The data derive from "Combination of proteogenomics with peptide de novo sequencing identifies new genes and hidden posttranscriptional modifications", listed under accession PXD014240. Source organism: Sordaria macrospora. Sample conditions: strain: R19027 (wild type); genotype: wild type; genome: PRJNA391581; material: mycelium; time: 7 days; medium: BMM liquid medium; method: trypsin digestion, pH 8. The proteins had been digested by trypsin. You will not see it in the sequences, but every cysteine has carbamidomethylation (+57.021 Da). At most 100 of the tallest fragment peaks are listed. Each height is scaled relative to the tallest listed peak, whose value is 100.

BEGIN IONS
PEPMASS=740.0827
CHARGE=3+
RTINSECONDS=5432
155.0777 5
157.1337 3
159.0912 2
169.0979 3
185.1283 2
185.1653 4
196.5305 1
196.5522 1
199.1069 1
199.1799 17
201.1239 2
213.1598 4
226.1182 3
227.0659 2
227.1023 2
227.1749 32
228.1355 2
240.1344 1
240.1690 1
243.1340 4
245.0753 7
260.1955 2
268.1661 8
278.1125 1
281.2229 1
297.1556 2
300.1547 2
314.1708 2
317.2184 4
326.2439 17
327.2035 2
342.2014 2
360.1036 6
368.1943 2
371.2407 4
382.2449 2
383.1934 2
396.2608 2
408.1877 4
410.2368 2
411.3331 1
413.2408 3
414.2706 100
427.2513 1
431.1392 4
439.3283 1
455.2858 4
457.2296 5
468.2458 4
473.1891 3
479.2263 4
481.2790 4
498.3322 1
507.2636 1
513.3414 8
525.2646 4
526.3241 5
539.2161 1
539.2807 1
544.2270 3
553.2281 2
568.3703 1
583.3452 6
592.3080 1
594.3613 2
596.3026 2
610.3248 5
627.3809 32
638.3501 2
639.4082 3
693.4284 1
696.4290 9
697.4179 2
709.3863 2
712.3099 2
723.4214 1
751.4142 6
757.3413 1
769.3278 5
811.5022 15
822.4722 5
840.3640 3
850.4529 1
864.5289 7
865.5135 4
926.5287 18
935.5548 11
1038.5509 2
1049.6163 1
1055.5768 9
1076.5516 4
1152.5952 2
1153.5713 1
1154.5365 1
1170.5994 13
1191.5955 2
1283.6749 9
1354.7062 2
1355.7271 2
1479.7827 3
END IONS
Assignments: y2 (260.1955), y3 (317.2184), y4 (414.2706), y5 (513.3414), y6 (627.3809), y8 (811.5022), y9 (926.5287), y10 (1055.5768), y11 (1170.5994), y12 (1283.6749), b2 (227.1749), b3 (326.2439), b4 (439.3283), b5 (568.3703), b6 (639.4082), b7 (696.4290), b10 (935.5548), y4-H2O (396.2608), y10-NH3 (1038.5509), y11-H2O (1152.5952), y11-NH3 (1153.5713), a2 (199.1799), a4 (411.3331), internal AL-CO (157.1337), internal PA (169.0979), internal AL (185.1283), internal LV-CO (185.1653), internal LV (213.1598), internal AGP (226.1182), internal DE-H2O (227.0659), internal IN (228.1355), internal PAA (240.1344), internal IE (243.1340), internal DE (245.0753), internal PGL (268.1661), internal AGPA (297.1556), internal ALD (300.1547), internal IEA (314.1708), internal INV (327.2035), internal VIE (342.2014), internal DED (360.1036), internal NVPG (368.1943), internal VIEA (413.2408), internal DEDA (431.1392), internal LVIE (455.2858), internal PAALD (468.2458), internal LDED (473.1891)
Proposed peptides: {"ILVIEAGPAALDEDAINVPGLK": "99%"}
Modifications: none; Theoretical neutral mass: 2217.2256 Da; Precursor mass error: +0.3 ppm; Backbone bonds with an ion: 16 of 21; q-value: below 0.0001; Order not fixed by the main ion series: P8-A10, A15-I16, L21-K22